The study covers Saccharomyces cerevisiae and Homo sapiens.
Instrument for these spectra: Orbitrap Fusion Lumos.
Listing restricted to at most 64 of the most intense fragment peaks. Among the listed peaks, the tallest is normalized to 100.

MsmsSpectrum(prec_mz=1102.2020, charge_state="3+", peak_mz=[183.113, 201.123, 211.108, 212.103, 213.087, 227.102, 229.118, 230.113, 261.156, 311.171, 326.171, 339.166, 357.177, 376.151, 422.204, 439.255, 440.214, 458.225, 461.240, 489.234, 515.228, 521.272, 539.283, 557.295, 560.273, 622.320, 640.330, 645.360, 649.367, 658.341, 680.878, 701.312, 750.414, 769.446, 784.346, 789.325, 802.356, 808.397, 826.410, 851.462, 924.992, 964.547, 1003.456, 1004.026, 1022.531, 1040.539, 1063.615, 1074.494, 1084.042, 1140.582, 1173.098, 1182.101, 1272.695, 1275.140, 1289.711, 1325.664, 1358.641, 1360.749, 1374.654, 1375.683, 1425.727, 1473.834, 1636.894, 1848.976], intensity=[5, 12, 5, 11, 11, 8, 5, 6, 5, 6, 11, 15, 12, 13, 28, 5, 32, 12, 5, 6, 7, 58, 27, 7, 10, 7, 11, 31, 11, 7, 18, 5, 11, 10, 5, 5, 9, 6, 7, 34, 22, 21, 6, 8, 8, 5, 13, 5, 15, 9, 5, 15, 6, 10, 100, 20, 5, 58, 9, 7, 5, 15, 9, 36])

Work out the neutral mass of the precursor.
It comes to 3303.584 Da, via (m/z − 1.00728) × 3.

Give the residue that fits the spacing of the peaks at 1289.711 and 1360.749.
The gap comes to 71.038. The residue that fits is alanine (A), residue mass 71.037.

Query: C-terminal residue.
K, that is, lysine.

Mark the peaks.
mz,ion
261.156,y2 +NK
521.272,y4 +PY
649.367,y5 +K
750.414,y6 +T
851.462,y7 +T
964.547,y8 +I
1063.615,y9 +V
1289.711,y11 +PE
645.360,y11^2+
1360.749,y12 +A
680.878,y12^2+
1473.834,y13 +I
1636.894,y14 +Y
1848.976,y16 +PD
924.992,y16^2+
1004.026,y18^2+ +GT
1084.042,y19^2+ +C[Carbamidomethyl]
1140.582,y20^2+ +L
1374.654,y23^2+ +TWT[Phospho]
229.118,b2 +EV
357.177,b3 +Q
458.225,b4 +T
557.295,b5 +V
658.341,b6 +T
1272.695,y11-17
1182.101,y21-98^2+
1275.140,y22-98^2+
1325.664,y23-98^2+
1425.727,y25-98^2+
211.108,b2-18
339.166,b3-18
440.214,b4-18
539.283,b5-18
640.330,b6-18
826.410,b7-18
1040.539,b9-98
1358.641,b12-98
201.123,a2
212.103,int QT-18
213.087,int PD
227.102,int PE
230.113,int QT
326.171,int PEV
376.151,int PDY
439.255,int PEVI
489.234,int PDYI
560.273,int PDYIA

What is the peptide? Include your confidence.
EVQTVTWT[Phospho]LC[Carbamidomethyl]GTPDYIAPEVITTKPYNK - firm, 99%

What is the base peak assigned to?
Identity of m/z 1289.711: y11 - the last 11 residues (PEVITTKPYNK), charge 1+.

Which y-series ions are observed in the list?
y2, y4, y5, y6, y7, y8, y9, y11, y12, y13, y14, y16, y18, y19, y20 and y23.

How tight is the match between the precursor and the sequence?
Referenced to the computed m/z of 1102.1998, the error is +2.0 ppm.

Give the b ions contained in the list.
b2, b3, b4, b5 and b6.